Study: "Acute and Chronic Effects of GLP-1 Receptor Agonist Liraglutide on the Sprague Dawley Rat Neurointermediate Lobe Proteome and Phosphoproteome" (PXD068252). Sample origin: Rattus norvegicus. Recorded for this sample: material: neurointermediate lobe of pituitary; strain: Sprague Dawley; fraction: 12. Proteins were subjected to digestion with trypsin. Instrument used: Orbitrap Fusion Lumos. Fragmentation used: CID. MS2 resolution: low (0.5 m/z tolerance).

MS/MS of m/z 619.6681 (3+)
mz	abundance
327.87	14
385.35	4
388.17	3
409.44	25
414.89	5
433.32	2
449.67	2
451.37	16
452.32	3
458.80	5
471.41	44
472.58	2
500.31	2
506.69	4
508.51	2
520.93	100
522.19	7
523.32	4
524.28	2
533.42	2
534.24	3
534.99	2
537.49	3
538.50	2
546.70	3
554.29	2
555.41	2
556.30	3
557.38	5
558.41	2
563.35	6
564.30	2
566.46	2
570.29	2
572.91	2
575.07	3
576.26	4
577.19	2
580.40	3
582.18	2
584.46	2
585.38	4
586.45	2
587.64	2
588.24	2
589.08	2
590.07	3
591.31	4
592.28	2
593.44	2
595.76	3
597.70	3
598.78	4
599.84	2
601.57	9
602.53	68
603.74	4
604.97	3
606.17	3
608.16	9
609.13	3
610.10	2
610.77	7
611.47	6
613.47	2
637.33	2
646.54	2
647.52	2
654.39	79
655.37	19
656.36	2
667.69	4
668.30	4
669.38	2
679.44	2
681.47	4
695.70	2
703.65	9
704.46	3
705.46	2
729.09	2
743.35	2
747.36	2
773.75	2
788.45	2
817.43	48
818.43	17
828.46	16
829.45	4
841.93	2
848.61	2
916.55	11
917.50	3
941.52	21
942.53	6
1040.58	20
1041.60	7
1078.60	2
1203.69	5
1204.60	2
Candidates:
- (+304.21)-FGGDFLVYPGDPLR, probability 99%
Chemical formula: C82[13C]7H130N18[15N]2O23
Calculated mass: 1855.9793 Da
Source protein: tRNA-splicing endonuclease subunit Sen34 (Tsen34, A0ABK0L8H2)
Species: Rattus norvegicus
Precursor neutral mass: 1855.982 Da
Order not shown by the fragments: G2-D4, P12-R14
Explained peaks:
m/z 327.87: y6(2+)
m/z 385.35: y3
m/z 409.44: y7(2+)
m/z 458.80: y8(2+)
m/z 471.41: b6(2+)
m/z 500.31: y4
m/z 520.93: b7(2+)
m/z 557.38: y5
m/z 558.41: y5 iso1
m/z 602.53: b8(2+)
m/z 654.39: y6
m/z 655.37: y6 iso1
m/z 681.47: b4
m/z 703.65: y13(2+)
m/z 817.43: y7
m/z 818.43: y7 iso1
m/z 828.46: b5
m/z 829.45: b5 iso1
m/z 916.55: y8
m/z 917.50: y8 iso1
m/z 941.52: b6
m/z 942.53: b6 iso1
m/z 1040.58: b7
m/z 1041.60: b7 iso1
m/z 1203.69: b8
m/z 1204.60: b8 iso1